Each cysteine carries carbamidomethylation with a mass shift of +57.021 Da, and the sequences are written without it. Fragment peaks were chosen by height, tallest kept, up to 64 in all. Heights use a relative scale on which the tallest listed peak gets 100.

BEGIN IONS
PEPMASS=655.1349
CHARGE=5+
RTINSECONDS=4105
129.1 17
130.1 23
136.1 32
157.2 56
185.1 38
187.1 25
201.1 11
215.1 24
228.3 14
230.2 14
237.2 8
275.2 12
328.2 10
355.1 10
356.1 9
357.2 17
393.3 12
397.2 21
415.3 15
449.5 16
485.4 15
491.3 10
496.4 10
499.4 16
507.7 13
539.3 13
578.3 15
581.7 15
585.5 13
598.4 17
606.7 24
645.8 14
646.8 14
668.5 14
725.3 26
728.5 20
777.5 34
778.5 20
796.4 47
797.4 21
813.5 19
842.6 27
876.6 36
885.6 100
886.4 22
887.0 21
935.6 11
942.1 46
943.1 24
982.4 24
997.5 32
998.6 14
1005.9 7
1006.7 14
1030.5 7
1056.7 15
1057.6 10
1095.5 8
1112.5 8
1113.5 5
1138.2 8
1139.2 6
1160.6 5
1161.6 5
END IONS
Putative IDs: {"ALEGERNQVYTQLSEVDQVKEDLTEHIK": "99%"}
Modified residues: none
Matched intensity: 42%
Bond coverage: 9 of 27
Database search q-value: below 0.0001
Source protein: Melanoma inhibitory activity protein 2 (Mia2, Q91ZV0)
Protein's organism: Mus musculus
Fragment ions: 129.1 is y1-18; 130.1 is y1-17; 136.1 is imm(Y); 157.2 is a2; 185.1 is b2; 397.2 is y3; 499.4 is b9^2; 777.5 is y13^2; 876.6 is y15-18^2 or b23-18^3; 885.6 is y15^2; 942.1 is y16^2; 997.5 is b9; 998.6 is b9 iso1; 1005.9 is y17^2; 1056.7 is y18^2; 1095.5 is y9-17; 1112.5 is y9; 1113.5 is y9 iso1; 1138.2 is y19^2; 1160.6 is b10

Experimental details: Source species: Mus musculus. Experimental condition: strain: Swiss; material: brain synaptic membrane fraction; time: postnatal day 15; extract: immunoprecipitation, on-bead tryptic digest. The peptides come from proteins digested with trypsin. Acquired on Orbitrap Fusion Lumos with HCD. Fragment masses are of low resolution, good to about 0.5 m/z.